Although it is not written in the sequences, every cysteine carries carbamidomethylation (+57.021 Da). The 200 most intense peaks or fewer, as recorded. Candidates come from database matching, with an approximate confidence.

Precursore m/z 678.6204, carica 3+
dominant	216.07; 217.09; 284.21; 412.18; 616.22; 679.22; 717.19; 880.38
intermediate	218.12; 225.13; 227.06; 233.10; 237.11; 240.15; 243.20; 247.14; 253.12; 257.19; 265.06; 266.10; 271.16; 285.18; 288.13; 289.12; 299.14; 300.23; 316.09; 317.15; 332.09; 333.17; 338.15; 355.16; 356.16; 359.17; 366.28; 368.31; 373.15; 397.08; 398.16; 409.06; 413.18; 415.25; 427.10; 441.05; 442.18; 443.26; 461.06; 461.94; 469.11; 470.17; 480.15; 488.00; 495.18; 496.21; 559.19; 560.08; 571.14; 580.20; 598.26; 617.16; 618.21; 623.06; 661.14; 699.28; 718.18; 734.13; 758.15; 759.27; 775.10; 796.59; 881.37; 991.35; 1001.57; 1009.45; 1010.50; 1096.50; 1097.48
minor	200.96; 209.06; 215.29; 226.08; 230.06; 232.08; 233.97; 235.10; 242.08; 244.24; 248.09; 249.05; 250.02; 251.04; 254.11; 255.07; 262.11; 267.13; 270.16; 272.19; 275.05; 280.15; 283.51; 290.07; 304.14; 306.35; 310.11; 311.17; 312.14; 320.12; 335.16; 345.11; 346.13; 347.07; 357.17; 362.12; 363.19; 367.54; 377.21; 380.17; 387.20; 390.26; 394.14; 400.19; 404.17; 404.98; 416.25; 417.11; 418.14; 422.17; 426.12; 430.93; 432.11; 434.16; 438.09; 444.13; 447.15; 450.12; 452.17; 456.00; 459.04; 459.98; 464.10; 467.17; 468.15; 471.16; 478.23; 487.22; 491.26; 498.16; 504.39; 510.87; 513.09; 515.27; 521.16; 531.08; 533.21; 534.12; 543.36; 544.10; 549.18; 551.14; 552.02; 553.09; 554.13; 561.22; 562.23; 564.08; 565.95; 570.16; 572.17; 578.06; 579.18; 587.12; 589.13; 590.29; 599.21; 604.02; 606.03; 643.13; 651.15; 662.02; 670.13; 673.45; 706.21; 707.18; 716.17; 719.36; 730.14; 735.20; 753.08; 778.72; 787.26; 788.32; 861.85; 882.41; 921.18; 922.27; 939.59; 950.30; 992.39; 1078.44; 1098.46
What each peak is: 284.21 y2 +HK; 355.16 y3 +A; 412.18 y4 +G; 559.19 y5 +F; 616.22 y6 +G; 717.19 y7 +T; 880.38 y8 +Y; 1009.45 y9 +E; 1096.50 y10 +S; 316.09 b2 +WE; 373.15 b3 +G; 661.14 b6 +ACG; 266.10 y2-H2O; 288.13 a2; 345.11 a3; 413.18 y4 iso1; 662.02 b6 iso1; 718.18 y7 iso1; 881.37 y8 iso1; 1010.50 y9 iso1
Leading candidate: WEGACGNYSEYTGFGAHK (99%)
Theoretical neutral mass: 2032.8374 Da | Mass error: +1.0 ppm | Intensity explained: 25% | Source protein: Plipastatin synthase subunit E (ppsE, O31827) | Stretches of unproven order: W1-E2, A4-G6, N7-Y8, H17-K18

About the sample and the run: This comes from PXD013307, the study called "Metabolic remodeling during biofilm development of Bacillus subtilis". The biological material was derived from Bacillus subtilis subsp. subtilis NCIB 3610 = ATCC 6051 = DSM 10. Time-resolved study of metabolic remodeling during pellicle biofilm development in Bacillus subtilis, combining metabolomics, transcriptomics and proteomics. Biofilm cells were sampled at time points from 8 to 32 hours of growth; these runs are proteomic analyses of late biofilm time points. The sample: strain: NCIB 3610; material: pellicle biofilm cells; time: 32 h. The digesting enzyme was trypsin. Peptide fragmentation: HCD. Fragment m/z values are accurate only to about 0.5.